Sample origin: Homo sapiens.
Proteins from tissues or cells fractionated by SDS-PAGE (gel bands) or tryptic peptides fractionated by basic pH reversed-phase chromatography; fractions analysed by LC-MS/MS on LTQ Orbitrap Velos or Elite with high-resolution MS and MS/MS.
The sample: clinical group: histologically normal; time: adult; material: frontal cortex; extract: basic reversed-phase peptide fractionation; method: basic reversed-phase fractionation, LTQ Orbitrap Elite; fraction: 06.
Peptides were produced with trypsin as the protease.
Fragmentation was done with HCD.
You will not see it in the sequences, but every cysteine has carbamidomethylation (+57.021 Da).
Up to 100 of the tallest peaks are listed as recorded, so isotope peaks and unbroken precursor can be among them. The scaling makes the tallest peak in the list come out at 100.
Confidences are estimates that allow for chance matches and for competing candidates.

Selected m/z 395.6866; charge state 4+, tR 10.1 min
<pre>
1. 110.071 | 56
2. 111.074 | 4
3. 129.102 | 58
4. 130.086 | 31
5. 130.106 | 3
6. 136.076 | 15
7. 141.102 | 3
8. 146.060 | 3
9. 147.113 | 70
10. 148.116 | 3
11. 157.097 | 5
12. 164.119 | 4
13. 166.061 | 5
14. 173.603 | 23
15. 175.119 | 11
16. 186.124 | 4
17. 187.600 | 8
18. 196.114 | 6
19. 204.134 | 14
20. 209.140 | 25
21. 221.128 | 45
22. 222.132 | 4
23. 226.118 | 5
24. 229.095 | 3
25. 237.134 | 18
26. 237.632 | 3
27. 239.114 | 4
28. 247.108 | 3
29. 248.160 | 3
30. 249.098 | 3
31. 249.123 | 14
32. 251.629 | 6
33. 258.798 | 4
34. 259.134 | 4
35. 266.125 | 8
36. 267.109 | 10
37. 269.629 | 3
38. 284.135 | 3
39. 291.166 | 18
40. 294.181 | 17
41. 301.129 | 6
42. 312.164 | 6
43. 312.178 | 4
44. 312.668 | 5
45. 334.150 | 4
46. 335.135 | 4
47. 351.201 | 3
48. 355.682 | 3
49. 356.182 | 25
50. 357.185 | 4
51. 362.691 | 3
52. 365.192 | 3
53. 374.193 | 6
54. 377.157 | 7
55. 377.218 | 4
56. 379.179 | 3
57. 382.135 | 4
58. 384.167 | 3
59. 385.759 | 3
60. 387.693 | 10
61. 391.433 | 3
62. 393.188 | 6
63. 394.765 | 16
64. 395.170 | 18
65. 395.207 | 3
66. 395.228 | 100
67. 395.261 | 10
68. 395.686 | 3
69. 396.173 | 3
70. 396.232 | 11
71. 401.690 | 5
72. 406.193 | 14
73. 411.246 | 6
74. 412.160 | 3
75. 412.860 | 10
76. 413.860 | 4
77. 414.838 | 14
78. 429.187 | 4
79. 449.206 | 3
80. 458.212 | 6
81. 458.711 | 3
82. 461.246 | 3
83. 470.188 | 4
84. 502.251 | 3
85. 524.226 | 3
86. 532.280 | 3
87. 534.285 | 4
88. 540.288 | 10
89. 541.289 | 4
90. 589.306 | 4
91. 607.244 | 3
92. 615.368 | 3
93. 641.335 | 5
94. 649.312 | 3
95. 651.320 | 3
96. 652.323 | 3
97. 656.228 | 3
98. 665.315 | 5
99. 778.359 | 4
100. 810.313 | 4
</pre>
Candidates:
1. HVHQYHEDKDSGK (prob. 0.99)
Elemental formula: C67H98N22O23
Calculated monoisotopic mass: 1578.7175 Da
Precursor mass error: -0.1 ppm
Explained intensity: 49%
Protein's organism: Homo sapiens
Observed mass: 1578.717 Da
Order taken from the database: H1-V2
Assignments: H immonium = 110.071, H immonium+i = 111.074, y1-H2O = 129.102, y1-NH3 = 130.086, y1-H2O+i = 130.106, Y immonium = 136.076, y1 = 147.113, y1+i = 148.116, y2-H2O = 186.124, b3^2 = 187.600, y2 = 204.134, a2 = 209.140, b2 = 237.134, int(HE-CO) = 239.114, int(HE-H2O) = 249.098, b4^2 = 251.629, int(HQ) = 266.125, int(HE) = 267.109, y3 = 291.166, int(YH) = 301.129, b3-H2O = 356.182, b3-H2O+i = 357.185, int(VHQ) = 365.192, b3 = 374.193, int(HED) = 382.135, p-NH3^4 = 391.433, p^4 = 395.686, b6^2 = 401.690, y4 = 406.193, int(HQY) = 429.187, y8-H2O^2 = 449.206, y8^2 = 458.212, y8^2+i = 458.711, b4 = 502.251, y5 = 534.285, y6 = 649.312, b5 = 665.315, y7 = 778.359